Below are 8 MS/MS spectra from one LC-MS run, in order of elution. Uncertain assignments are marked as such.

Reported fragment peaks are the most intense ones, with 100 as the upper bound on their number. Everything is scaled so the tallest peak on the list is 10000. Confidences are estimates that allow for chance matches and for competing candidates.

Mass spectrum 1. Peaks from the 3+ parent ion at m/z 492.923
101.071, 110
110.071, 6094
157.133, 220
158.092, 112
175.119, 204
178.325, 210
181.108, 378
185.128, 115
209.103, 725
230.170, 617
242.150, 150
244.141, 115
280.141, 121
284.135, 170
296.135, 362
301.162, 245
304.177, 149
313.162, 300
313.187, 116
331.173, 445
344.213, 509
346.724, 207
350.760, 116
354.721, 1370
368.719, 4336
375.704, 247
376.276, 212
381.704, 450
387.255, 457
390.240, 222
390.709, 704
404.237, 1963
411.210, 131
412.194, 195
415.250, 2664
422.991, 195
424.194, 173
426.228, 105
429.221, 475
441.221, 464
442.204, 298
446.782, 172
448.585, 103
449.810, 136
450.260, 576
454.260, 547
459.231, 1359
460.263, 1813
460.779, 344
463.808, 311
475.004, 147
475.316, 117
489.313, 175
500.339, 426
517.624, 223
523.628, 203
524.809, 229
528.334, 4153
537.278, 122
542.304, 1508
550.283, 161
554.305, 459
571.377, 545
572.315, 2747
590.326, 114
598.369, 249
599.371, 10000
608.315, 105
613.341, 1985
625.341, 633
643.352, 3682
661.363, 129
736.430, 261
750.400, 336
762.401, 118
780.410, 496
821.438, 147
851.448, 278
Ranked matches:
  (tmt)-NALAHALQSS(ph)R, probability 75%
  (tmt)-NALAHALQS(ph)SR, probability 25%
Annotated peaks for the leading candidate:
599.371 → b4
110.071 → imm H
368.719 → b5(2+)
528.334 → b3
643.352 → y6-98
572.315 → y5-98
415.250 → b2
404.237 → b6(2+)
460.263 → precursor-98(3+)
459.231 → y4-98
209.103 → internal AH
390.709 → y7-98(2+)
230.170 → cleaved tag
571.377 → a4
344.213 → b1
780.410 → y7-98
387.255 → a2
331.173 → y3-98
500.339 → a3
181.108 → internal AH-28
460.779 → b7(2+)
851.448 → y8-98
736.430 → b5
524.809 → b8(2+)
157.133 → internal AL-28
175.119 → y1
242.150 → internal LQ
280.141 → internal AHA
313.187 → internal ALQ
185.128 → internal AL
244.141 → y2-98
158.092 → y1-17
101.071 → imm Q
426.228 → y8-98(2+)

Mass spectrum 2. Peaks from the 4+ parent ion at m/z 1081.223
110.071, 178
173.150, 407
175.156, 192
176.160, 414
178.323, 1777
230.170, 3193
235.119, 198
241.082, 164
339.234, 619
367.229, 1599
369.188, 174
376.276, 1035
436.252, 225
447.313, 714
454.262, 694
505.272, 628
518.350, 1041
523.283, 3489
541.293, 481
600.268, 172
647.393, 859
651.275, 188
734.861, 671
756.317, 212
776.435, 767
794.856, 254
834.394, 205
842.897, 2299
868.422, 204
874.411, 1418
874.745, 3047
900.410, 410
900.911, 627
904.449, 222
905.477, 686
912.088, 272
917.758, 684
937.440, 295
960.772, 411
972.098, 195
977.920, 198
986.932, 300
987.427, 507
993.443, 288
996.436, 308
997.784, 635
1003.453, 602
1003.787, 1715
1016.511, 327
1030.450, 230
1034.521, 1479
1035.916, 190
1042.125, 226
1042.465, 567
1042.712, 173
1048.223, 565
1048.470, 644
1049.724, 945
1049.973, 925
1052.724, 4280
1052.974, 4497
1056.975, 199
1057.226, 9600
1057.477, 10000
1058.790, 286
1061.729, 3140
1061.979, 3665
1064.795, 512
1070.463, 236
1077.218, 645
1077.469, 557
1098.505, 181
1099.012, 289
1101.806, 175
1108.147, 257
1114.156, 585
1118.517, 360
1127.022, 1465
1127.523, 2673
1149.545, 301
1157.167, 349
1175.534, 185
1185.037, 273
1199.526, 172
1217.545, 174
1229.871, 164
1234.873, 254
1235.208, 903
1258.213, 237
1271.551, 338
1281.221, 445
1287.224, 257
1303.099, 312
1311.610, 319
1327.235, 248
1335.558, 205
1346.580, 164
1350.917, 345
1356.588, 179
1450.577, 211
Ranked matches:
  (tmt)-HSSPHQS(ph)EDEEEPRDGPLGEDSERYDEEEEAAK(tmt), probability 60%
  (tmt)-HSS(ph)PHQSEDEEEPRDGPLGEDSERYDEEEEAAK(tmt), probability 35%
Annotated peaks for the leading candidate:
523.283 → b3-18
230.170 → cleaved tag
874.745 → y21(3+) M+1
1127.523 → y18(2+) M+1
842.897 → y12(2+)
1003.787 → y24(3+) M+1
367.229 → b1
1034.521 → y7
1127.022 → y18(2+)
874.411 → y21(3+)
518.350 → y3
376.276 → y1
647.393 → y4
776.435 → y5
447.313 → y2
454.262 → b2
905.477 → y6
734.861 → y10(2+)
900.911 → y13(2+) M+1
339.234 → a1
1003.453 → y24(3+)
1042.465 → a7
541.293 → b3
900.410 → y13(2+)
1118.517 → y18-17(2+)
1016.511 → y7-18
1149.545 → y8
1099.012 → y17(2+) M+1
993.443 → y15(2+)
1070.463 → b7
436.252 → b2-18
1175.534 → y19-18(2+)
1098.505 → y17(2+)
110.071 → imm H
369.188 → internal PRD

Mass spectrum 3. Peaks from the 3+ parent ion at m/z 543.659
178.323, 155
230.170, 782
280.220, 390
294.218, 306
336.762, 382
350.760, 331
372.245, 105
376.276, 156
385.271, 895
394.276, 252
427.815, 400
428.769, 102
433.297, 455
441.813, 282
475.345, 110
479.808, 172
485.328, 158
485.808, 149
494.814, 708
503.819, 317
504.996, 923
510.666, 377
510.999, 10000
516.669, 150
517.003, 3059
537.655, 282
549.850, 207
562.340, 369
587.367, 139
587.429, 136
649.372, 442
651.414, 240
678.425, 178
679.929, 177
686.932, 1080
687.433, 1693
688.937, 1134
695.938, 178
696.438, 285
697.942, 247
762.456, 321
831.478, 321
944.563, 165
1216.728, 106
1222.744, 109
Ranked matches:
  (tmt)-K(tmt)LS(ph)LSEGK(tmt), probability 99%
Calculated monoisotopic mass: 1627.9519 Da | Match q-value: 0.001
Annotated peaks:
510.999 → precursor-98(3+)
385.271 → b3-98(2+)
230.170 → cleaved tag
433.297 → y2
649.372 → y4
562.340 → y3
350.760 → b2(2+)
762.456 → y5
831.478 → y6-98
294.218 → b1(2+)
441.813 → b4-98(2+)
537.655 → precursor-18(3+)
549.850 → b6-98(2+)
944.563 → y7-98
485.328 → b5-98(2+)
376.276 → y1
587.429 → b1

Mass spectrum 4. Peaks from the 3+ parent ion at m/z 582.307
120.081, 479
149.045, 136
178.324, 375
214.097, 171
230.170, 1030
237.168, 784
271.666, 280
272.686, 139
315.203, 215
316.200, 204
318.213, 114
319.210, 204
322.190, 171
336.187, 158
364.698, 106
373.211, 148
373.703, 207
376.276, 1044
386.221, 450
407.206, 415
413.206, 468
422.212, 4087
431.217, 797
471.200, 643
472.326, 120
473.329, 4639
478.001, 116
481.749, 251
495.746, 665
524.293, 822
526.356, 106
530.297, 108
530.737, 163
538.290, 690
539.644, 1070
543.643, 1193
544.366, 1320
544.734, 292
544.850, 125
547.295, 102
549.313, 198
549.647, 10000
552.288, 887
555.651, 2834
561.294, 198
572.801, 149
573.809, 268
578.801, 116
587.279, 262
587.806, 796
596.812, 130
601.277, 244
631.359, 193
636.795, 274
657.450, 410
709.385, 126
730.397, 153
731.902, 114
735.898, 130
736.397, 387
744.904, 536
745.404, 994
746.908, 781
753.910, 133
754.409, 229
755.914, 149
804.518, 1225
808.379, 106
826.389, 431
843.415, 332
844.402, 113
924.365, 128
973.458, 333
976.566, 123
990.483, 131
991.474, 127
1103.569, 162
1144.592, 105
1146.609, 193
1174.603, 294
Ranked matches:
  (tmt)-SS(ph)REGDFLAPK(tmt), probability 50%
  (tmt)-S(ph)SREGDFLAPK(tmt), probability 45%
Annotated peaks for the leading candidate:
549.647 → precursor-98(3+)
473.329 → y2
422.212 → b6-98(2+)
544.366 → y3
804.518 → y5
376.276 → y1
230.170 → cleaved tag
552.288 → b8-98(2+)
587.806 → b9-98(2+)
237.168 → y2(2+)
495.746 → b7-98(2+)
471.200 → b6(2+)
120.081 → imm F
386.221 → b2-98
657.450 → y4
843.415 → b6-98
1174.603 → b9-98
544.734 → b7(2+)
271.666 → b3-98(2+)
636.795 → b9(2+)
601.277 → b8(2+)
631.359 → y9(2+)
1103.569 → b8-98
336.187 → b4-98(2+)
272.686 → y3(2+)
990.483 → b7-98
924.365 → b6-17
976.566 → y7
364.698 → b5-98(2+)
526.356 → y3-18

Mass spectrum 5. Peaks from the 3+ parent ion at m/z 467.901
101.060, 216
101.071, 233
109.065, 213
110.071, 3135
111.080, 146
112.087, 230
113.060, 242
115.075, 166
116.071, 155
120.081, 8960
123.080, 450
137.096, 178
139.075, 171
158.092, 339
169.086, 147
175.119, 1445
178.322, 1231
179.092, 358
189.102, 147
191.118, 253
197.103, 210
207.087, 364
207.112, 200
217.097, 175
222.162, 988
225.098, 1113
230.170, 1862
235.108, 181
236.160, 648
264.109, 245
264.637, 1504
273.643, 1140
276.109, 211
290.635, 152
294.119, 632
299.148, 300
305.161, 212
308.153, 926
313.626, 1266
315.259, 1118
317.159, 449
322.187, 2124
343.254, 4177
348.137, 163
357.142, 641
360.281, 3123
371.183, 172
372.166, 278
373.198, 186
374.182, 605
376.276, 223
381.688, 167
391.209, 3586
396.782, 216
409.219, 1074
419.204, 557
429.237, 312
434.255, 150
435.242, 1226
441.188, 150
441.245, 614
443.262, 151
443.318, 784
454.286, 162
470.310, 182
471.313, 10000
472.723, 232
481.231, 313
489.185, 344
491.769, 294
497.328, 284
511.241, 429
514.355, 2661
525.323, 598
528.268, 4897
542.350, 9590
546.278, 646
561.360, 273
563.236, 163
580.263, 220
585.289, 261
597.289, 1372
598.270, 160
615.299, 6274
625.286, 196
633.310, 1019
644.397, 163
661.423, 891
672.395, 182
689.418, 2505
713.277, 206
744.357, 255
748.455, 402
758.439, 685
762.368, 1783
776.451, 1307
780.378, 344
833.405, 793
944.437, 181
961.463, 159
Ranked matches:
  (tmt)-LQAFSHS(ph)FR, probability 99%
Calculated monoisotopic mass: 1400.6805 Da | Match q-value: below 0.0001
Annotated peaks:
471.313 → b2
542.350 → b3
120.081 → imm F
615.299 → y5-98
528.268 → y4-98
343.254 → b1
391.209 → y3-98
110.071 → imm H
514.355 → a3
689.418 → b4
322.187 → y2
230.170 → cleaved tag
762.368 → y6-98
264.637 → y4-98(2+)
175.119 → y1
776.451 → b5
313.626 → y4(2+)
435.242 → precursor-98(3+)
315.259 → a1
225.098 → internal SH
308.153 → y5-98(2+)
661.423 → a4
833.405 → y7-98
443.318 → a2
758.439 → b5-18
357.142 → y5(2+)
525.323 → b3-17
748.455 → a5
207.087 → internal SH-18
489.185 → y3
158.092 → y1-17
481.231 → y8-98(2+)
491.769 → b7-98(2+)
372.166 → internal FSH
101.071 → imm Q
112.087 → imm R-17
305.161 → y2-17
197.103 → internal SH-28
713.277 → y5
207.112 → internal FS-28
672.395 → b4-17
235.108 → internal FS
217.097 → internal FS-18
381.688 → y6-98(2+)
348.137 → y5-18(2+)
454.286 → b2-17
961.463 → y8-98

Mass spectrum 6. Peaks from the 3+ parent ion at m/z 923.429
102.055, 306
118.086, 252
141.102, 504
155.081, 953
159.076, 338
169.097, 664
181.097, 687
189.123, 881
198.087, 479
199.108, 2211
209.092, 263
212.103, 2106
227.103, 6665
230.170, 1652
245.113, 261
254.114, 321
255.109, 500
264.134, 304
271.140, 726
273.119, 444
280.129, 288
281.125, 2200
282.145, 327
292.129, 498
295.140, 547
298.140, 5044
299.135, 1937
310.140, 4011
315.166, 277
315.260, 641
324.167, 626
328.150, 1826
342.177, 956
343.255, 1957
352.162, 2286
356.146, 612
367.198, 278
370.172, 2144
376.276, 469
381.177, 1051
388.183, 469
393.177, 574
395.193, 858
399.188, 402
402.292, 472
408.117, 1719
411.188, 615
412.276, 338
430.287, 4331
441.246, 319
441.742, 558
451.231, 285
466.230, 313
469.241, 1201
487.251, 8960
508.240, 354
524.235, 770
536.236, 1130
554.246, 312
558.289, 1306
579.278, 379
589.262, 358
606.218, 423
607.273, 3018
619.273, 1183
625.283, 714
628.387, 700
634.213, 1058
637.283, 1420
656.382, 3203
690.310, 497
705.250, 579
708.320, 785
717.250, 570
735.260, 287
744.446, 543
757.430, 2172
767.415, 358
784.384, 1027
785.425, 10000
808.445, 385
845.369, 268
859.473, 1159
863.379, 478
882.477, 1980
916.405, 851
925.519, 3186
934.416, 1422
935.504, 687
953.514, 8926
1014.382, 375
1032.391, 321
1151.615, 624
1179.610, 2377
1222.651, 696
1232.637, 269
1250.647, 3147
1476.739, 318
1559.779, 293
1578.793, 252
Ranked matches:
  (tmt)-LSPEEPAPEAPETPET(ph)PEAPGGSAV, probability 60%
  (tmt)-LSPEEPAPEAPET(ph)PETPEAPGGSAV, probability 35%
Annotated peaks for the leading candidate:
785.425 → b5
487.251 → y6
953.514 → b7
227.103 → internal PE
298.140 → internal EPA
430.287 → b2
310.140 → internal PET-18
656.382 → b4
925.519 → a7
1250.647 → b10
1179.610 → b9
199.108 → internal TP
757.430 → a5
370.172 → internal PGGSA
212.103 → internal PGG
882.477 → b6
343.255 → b1
299.135 → internal PGGS
328.150 → internal PET
408.117 → internal PET(ph)
230.170 → cleaved tag
558.289 → y7
469.241 → y6-18
634.213 → internal PET(ph)PE
784.384 → y9
155.081 → internal PG
189.123 → y2
395.193 → internal EPAP
524.235 → internal PEEPA
625.283 → internal PEAPET
628.387 → a4
1222.651 → a10
181.097 → internal TP-18
935.504 → b7-18
169.097 → internal PA
315.260 → a1
1151.615 → a9
356.146 → internal PEE
705.250 → internal PET(ph)PEA
141.102 → internal PA-28
402.292 → a2
273.119 → internal GGSA
399.188 → internal APET
767.415 → b5-18
412.276 → b2-18
159.076 → internal SA
1476.739 → b12
466.230 → internal PAPEA
554.246 → internal PETPE
102.055 → imm E
1559.779 → b13-18
280.129 → internal EPA-18
735.260 → internal PETPET(ph)
315.166 → y4-18
1232.637 → b10-18
209.092 → internal PE-18
118.086 → y1

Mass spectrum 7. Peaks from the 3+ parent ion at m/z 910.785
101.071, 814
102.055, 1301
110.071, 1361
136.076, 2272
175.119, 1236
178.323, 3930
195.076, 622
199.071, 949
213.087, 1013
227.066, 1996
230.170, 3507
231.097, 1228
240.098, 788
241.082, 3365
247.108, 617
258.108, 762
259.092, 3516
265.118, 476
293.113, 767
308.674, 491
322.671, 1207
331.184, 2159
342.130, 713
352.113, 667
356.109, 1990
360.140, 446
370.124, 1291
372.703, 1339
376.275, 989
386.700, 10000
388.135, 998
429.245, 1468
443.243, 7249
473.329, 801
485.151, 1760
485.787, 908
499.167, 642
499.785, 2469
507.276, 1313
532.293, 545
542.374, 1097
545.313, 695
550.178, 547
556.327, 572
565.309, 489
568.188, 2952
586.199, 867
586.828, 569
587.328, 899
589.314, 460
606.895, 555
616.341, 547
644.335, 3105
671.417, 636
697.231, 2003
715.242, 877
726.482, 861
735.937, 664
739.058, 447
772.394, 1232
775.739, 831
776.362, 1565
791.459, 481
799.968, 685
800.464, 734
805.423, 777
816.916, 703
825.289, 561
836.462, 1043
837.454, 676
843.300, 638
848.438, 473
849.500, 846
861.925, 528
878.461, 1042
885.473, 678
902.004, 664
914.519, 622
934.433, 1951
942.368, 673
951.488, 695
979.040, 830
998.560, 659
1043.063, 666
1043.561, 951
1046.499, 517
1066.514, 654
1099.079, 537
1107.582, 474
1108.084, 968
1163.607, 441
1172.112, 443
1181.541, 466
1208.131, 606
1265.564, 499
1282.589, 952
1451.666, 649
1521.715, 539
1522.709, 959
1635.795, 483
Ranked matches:
  (tmt)-GGYHQLIIAS(ph)VTDDDATVYQVR, probability 98%
Calculated monoisotopic mass: 2729.3265 Da | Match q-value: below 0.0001
Annotated peaks:
386.700 → b5(2+)
443.243 → b6(2+)
230.170 → cleaved tag
644.335 → b4
499.785 → b7(2+)
136.076 → imm Y
110.071 → imm H
507.276 → b3
175.119 → y1
772.394 → b5
322.671 → b4(2+)
836.462 → y7
1522.709 → y14-98 M+1
1282.589 → y11
101.071 → imm Q
951.488 → y8
885.473 → b6
998.560 → b7
1066.514 → y9
556.327 → b8(2+)
616.341 → a4
1521.715 → y14-98
1265.564 → y11-17
565.309 → y4
1181.541 → y10

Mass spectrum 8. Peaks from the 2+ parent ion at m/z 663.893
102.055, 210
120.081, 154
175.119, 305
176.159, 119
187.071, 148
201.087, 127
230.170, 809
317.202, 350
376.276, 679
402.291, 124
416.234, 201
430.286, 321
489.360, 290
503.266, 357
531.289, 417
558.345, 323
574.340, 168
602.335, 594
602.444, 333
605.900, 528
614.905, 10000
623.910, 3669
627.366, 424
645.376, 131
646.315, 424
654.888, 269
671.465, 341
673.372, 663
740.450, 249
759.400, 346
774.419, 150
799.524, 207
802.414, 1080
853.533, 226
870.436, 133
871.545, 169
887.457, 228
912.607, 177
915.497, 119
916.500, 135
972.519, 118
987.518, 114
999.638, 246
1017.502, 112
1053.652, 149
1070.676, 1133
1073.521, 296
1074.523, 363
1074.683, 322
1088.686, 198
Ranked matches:
  (tmt)-SLQS(ph)LLK(tmt), probability 99%
Calculated monoisotopic mass: 1325.7725 Da | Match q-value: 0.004
Annotated peaks:
614.905 → precursor-98(2+)
230.170 → cleaved tag
376.276 → y1
627.366 → b4-98
317.202 → b1
671.465 → y4-98
602.444 → y3
558.345 → b3
430.286 → b2
489.360 → y2
654.888 → precursor-18(2+)
740.450 → b5-98
853.533 → b6-98
799.524 → y5-98
912.607 → y6-98
402.291 → a2

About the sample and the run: organism=Mus musculus. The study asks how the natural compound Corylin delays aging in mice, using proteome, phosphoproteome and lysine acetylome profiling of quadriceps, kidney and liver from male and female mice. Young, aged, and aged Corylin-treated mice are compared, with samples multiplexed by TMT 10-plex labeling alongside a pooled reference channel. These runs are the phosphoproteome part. Sample details: strain: C57BL/6J; material: quadriceps muscle; extract: TiO2 phosphopeptide enrichment (acetyl-lysine flow-through); sex: male; mixed groups: young, aged, aged + Corylin, pooled reference. Proteins were digested with trypsin. MS/MS acquired on Orbitrap Fusion Lumos.